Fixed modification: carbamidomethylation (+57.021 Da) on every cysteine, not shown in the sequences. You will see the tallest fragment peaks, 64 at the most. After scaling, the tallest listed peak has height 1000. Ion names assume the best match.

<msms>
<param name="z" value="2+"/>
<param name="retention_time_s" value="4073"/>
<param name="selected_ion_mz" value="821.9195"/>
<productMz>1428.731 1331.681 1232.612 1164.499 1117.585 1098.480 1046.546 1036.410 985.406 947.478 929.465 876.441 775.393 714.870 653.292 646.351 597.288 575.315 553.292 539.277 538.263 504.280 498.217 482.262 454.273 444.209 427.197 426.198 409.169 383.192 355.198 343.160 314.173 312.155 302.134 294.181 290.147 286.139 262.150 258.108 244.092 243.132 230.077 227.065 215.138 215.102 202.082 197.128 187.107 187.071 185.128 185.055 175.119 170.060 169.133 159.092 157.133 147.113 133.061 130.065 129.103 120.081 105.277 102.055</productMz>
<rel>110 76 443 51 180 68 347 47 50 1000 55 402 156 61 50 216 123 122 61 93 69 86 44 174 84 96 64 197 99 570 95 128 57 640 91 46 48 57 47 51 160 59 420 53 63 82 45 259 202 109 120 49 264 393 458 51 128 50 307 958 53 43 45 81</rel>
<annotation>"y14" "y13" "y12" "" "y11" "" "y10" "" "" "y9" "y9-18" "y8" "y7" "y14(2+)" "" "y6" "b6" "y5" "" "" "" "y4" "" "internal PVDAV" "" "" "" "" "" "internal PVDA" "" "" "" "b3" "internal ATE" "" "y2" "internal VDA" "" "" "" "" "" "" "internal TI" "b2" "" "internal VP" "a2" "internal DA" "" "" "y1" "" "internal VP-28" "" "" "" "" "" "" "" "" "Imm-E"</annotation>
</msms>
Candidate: DVPVDAVATEAATIDR
Match confidence: 99%
Could also be: -
Formula: C69H115N19O27 | Calculated monoisotopic mass: 1641.8210 Da | Precursor error: +2.1 ppm | Share of listed intensity explained: 59% | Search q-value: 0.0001 | Residues whose order the peaks leave open: D1-V2, T13-I14

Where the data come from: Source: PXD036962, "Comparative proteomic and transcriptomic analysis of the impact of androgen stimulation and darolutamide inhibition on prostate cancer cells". Sample from Homo sapiens. Proteolysis: trypsin. Fragmentation was carried out by HCD, with Q Exactive Plus as the instrument.